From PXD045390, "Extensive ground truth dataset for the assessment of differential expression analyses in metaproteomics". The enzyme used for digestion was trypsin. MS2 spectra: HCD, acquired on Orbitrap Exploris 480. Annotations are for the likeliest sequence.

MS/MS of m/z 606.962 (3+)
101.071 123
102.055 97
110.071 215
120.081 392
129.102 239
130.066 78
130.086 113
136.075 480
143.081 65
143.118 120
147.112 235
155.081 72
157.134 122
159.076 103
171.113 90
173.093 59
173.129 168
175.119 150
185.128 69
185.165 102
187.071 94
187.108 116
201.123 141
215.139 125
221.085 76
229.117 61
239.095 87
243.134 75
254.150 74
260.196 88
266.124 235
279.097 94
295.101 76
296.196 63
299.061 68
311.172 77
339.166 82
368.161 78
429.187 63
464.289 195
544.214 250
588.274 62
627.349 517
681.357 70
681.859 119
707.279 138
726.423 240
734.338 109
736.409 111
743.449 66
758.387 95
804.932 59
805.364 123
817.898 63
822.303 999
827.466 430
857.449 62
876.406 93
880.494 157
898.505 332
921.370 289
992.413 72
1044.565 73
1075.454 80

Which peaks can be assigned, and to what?
101.071 is Imm-Q; 110.071 is Imm-H; 120.081 is Imm-F; 129.102 is y1-H2O; 130.086 is y1-NH3; 136.075 is Imm-Y; 143.118 is int VA-CO; 147.112 is y1; 155.081 is int AT-H2O; 171.113 is int VA; 173.093 is int AT; 173.129 is int TV-CO; 201.123 is int TV; 260.196 is y2; 266.124 is b2; 279.097 is int YD; 368.161 is int YGF; 429.187 is b3; 464.289 is y4; 544.214 is b4; 627.349 is y5; 707.279 is b5; 726.423 is y6; 822.303 is b6; 827.466 is y7; 880.494 is y8-H2O; 898.505 is y8; 921.370 is b7; 992.413 is b8; 1075.454 is b9-H2O

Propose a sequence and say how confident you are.
HQYDYDVATVYGFLK 99%